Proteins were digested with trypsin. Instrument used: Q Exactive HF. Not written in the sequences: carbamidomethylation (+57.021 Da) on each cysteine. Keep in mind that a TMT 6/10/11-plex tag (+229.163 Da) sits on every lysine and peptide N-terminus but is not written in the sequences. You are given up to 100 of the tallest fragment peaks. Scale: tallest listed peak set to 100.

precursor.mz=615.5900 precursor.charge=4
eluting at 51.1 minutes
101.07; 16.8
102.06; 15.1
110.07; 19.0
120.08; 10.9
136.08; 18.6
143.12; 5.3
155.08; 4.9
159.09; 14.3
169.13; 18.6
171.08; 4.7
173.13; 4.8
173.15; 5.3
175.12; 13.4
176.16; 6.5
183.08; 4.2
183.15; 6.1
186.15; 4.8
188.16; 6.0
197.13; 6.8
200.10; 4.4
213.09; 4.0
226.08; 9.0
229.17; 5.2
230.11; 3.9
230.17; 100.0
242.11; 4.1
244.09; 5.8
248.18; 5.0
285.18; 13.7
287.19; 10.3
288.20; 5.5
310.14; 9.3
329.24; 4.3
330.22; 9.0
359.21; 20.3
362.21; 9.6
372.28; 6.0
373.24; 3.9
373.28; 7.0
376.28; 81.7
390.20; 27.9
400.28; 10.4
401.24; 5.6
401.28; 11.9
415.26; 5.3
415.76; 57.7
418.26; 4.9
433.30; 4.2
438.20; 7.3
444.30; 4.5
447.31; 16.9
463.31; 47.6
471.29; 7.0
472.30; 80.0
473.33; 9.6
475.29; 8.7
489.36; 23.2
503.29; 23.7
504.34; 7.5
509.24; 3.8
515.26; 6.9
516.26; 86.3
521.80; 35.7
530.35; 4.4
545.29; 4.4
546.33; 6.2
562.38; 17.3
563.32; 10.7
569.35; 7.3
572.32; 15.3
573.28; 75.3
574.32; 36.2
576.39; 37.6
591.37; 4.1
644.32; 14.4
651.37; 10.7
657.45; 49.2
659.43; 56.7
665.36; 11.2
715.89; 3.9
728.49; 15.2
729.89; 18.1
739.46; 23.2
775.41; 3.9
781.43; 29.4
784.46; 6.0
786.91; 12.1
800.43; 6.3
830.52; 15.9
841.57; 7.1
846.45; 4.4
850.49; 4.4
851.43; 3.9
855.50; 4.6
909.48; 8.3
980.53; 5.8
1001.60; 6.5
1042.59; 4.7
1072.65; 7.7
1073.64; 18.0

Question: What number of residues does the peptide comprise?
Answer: 15 amino acid residues.

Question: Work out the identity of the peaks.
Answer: 376.28 [y1 +K], 463.31 [y2 +S], 562.38 [y3 +V], 659.43 [y4 +P], 330.22 [y4++], 830.52 [b3 +KQD], 415.76 [b3++], 1042.59 [b5 +PD], 521.80 [b5++], 572.32 [b6++ +T], 665.36 [b7++ +W], 729.89 [b8++ +E], 786.91 [b9++ +N], 851.43 [b10++ +E], 563.32 [b6-H2O++], 101.07 [imm(Q)], 102.06 [imm(E)], 159.09 [imm(W)], 230.17 [intact tag]

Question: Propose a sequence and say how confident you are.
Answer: KQDPDTWENEVPVSK
Match probability: 99%
Could also be: none close

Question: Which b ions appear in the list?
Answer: b3, b5, b6, b7, b8, b9 and b10.

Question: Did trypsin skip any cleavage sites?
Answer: 1; cleavage was missed after K1.

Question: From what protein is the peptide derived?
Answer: Ubiquitin carboxyl-terminal hydrolase 13 (Usp13, Q5BKP2), residues 174 to 188.

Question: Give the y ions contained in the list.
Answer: y1, y2, y3 and y4.